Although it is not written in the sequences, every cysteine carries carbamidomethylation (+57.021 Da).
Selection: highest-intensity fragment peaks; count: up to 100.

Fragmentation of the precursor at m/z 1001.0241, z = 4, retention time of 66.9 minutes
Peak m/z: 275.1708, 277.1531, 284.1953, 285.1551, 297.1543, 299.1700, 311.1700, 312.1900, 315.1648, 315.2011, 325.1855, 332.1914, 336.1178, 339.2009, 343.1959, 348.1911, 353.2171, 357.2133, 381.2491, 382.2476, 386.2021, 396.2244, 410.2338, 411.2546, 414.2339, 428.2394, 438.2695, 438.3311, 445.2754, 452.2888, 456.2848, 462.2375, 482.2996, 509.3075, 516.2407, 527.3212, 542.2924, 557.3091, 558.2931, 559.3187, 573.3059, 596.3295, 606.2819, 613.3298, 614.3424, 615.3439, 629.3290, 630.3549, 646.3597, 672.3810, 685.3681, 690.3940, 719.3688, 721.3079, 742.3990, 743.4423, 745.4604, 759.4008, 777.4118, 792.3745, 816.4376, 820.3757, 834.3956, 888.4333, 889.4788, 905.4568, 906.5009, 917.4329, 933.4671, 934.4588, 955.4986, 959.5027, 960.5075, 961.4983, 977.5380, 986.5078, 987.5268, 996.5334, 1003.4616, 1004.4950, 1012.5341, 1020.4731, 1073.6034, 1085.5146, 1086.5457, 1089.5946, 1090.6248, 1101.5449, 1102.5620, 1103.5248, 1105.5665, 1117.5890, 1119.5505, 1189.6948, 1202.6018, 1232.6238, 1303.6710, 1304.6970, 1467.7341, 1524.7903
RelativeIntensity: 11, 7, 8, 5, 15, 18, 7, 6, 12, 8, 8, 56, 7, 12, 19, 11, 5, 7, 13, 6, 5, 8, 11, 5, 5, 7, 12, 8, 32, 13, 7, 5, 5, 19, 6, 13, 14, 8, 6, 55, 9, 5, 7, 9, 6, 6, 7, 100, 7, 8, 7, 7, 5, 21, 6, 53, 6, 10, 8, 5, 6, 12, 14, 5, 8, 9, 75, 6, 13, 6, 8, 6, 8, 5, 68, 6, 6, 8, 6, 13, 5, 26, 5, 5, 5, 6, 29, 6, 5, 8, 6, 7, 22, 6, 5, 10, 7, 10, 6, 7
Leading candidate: GSVVLAYSGGLDTSCILVWLKEQGYDVIAYLANIGQK
Estimated confidence: 0.99
Mods: only the fixed ones
Mass error: +0.4 ppm
Share of listed intensity explained: 63%
Measured neutral mass: 4000.067 Da
Peak identities: y6 = 630.3549, y8 = 906.5009, y9 = 977.5380, y3 = 332.1914, y5 = 559.3187, y7 = 743.4423, y4 = 445.2754, y10 = 1090.6248, b12 = 1119.5505, b6-18 = 509.3075, b4 = 343.1959, internal LAN = 299.1700, y5-17 = 542.2924, b6 = 527.3212, b5-18 = 438.2695, y3-17 = 315.1648, internal LAY = 348.1911, y2 = 275.1708, y12 = 1304.6970, b8-18 = 759.4008, y6-17 = 613.3298, y8-17 = 889.4788, y9-17 = 960.5075, b4-18 = 325.1855, b7-18 = 672.3810, a4 = 315.2011, internal VLA = 284.1953, prec-18^4 = 996.5334, b8 = 777.4118, internal WLKE = 557.3091, y17^2 = 955.4986, b5 = 456.2848, y14 = 1524.7903, internal YL = 277.1531, internal GYD = 336.1178, y11 = 1189.6948, b12-18 = 1101.5449, y25^3 = 961.4983, internal NIG = 285.1551, internal KEQ = 386.2021, y10-17 = 1073.6034, b13-18 = 1202.6018

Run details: The peptides result from digestion with trypsin. Fragmentation used: HCD.